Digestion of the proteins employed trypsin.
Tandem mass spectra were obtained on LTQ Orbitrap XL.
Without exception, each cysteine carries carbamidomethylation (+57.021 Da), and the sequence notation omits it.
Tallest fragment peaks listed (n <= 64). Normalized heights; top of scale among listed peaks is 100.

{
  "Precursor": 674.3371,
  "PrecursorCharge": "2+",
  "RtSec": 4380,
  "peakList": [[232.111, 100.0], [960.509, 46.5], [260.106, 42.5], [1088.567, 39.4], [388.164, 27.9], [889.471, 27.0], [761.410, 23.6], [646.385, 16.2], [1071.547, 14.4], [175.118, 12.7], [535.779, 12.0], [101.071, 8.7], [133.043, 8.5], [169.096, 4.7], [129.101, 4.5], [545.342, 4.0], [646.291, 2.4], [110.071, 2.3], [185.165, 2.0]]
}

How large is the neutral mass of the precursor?
1346.660 Da, i.e. (m/z − 1.00728) × 2.

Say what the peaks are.
232.111 [a2]; 960.509 [y9]; 260.106 [b2]; 1088.567 [y10]; 388.164 [b3]; 889.471 [y8]; 761.410 [y7]; 646.385 [y6]; 1071.547 [y10-NH3]; 175.118 [y1]; 535.779 [y10-H2O 2+]; 101.071 [imm(Q)]; 133.043 [a1]; 545.342 [y5]

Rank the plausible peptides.
- CVQAQDTSALVR (confidence 0.99)